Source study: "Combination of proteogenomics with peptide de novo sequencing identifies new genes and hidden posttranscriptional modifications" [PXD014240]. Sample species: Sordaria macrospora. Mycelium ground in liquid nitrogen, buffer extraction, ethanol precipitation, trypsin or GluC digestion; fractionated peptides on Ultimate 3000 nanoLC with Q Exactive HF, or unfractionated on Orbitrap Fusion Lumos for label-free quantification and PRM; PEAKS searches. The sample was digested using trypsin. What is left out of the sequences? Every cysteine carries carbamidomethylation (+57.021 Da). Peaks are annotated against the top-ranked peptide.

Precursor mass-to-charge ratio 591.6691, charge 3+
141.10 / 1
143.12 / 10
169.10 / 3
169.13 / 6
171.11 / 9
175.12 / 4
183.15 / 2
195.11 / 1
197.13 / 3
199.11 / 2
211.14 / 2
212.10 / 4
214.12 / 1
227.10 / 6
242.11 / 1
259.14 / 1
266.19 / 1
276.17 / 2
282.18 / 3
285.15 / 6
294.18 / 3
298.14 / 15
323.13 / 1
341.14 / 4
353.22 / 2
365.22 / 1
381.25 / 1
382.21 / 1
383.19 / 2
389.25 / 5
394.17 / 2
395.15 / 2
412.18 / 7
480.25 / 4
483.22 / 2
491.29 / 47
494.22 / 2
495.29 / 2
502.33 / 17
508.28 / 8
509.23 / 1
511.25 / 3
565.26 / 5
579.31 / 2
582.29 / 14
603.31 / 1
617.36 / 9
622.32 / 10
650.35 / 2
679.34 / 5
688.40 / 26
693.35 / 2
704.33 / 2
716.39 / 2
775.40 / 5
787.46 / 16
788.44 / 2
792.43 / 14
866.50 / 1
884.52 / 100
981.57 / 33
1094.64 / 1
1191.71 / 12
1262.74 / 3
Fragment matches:
175.12,y1
276.17,y2
389.25,y3
502.33,y4
617.36,y5
688.40,y6
787.46,y7
884.52,y8
981.57,y9
491.29,y9 2+
1191.71,y11
1262.74,y12
171.11,b2
285.15,b3
382.21,b4
511.25,b5
582.29,b6
679.34,b7
792.43,b8
259.14,y2-NH3
866.50,y8-H2O
494.22,b5-NH3
565.26,b6-NH3
775.40,b8-NH3
143.12,a2
141.10,int(AP-CO)
169.10,int(AP)
169.13,int(PV-CO)
183.15,int(PL-CO)
195.11,int(PP)
197.13,int(PV)
199.11,int(PE-CO)
211.14,int(PL)
212.10,int(NP)
214.12,int(VN)
227.10,int(PE)
282.18,int(APL)
294.18,int(PPV)
298.14,int(PEA)
323.13,int(NPE-H2O)
341.14,int(NPE)
365.22,int(PPVA)
383.19,int(PVAD)
412.18,int(NPEA)
508.28,int(PEAPL)
Best candidate: AVNPEAPLPPVADILTR, 99%
Modified residues: none | Calculated monoisotopic mass: 1771.9832 Da | Precursor mass error: +1.3 ppm | Matched intensity: 91% | Bond coverage: 15 of 16 | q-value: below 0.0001 | Protein match: ATP-dependent DNA helicase II subunit 2 (SMACR_00164, A0A8S8ZHS4) | Residues: 517-533 | Neutral mass: 1771.985 Da